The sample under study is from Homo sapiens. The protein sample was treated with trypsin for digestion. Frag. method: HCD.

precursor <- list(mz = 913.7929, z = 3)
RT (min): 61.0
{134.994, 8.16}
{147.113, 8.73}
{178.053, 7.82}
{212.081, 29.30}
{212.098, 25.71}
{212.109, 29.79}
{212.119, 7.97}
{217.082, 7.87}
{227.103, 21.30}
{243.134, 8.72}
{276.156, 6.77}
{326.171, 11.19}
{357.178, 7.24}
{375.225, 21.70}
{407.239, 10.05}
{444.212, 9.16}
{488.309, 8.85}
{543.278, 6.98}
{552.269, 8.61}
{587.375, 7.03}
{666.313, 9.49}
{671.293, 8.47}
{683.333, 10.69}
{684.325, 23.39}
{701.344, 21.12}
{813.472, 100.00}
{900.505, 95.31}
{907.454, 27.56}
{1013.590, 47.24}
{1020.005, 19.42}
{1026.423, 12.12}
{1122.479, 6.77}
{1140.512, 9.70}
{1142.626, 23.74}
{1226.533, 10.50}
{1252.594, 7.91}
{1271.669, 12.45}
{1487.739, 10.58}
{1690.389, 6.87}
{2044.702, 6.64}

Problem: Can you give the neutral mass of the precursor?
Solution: Result 2738.357 Da; calc: (m/z − 1.00728) × 3.

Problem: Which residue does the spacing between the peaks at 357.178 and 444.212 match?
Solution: A residue mass of 87.032, that of serine (S), matches the observed gap of 87.034.

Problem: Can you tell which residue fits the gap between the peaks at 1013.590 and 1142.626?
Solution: The match is glutamate (E): gap 129.036, residue mass 129.043.

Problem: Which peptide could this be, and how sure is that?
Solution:
1. LENSVSAPEPDISEEELSPEVIVEK - 99%

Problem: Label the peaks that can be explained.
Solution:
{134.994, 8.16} [?]
{147.113, 8.73} [y1]
{178.053, 7.82} [?]
{212.081, 29.30} [?]
{212.098, 25.71} [?]
{212.109, 29.79} [?]
{212.119, 7.97} [?]
{217.082, 7.87} [SE internal]
{227.103, 21.30} [PE internal]
{243.134, 8.72} [b2]
{276.156, 6.77} [y2]
{326.171, 11.19} [PDI internal]
{357.178, 7.24} [b3]
{375.225, 21.70} [y3]
{407.239, 10.05} [y7++]
{444.212, 9.16} [b4]
{488.309, 8.85} [y4]
{543.278, 6.98} [b5]
{552.269, 8.61} [PEPDI internal]
{587.375, 7.03} [y5]
{666.313, 9.49} [?]
{671.293, 8.47} [PDISEE internal]
{683.333, 10.69} [b7-H2O]
{684.325, 23.39} [b7-NH3]
{701.344, 21.12} [b7]
{813.472, 100.00} [y7]
{900.505, 95.31} [y8]
{907.454, 27.56} [?]
{1013.590, 47.24} [y9]
{1020.005, 19.42} [y18++]
{1026.423, 12.12} [?]
{1122.479, 6.77} [b11-NH3]
{1140.512, 9.70} [?]
{1142.626, 23.74} [y10]
{1226.533, 10.50} [?]
{1252.594, 7.91} [b12]
{1271.669, 12.45} [y11]
{1487.739, 10.58} [y13]
{1690.389, 6.87} [?]
{2044.702, 6.64} [?]

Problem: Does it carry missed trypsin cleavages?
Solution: Zero.

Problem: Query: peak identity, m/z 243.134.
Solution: Peak at m/z 243.134, assigned b2: the first 2 residues (LE), charge 1+.

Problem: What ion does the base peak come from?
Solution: m/z 813.472 represents y7, namely the last 7 residues (PEVIVEK), charge 1+.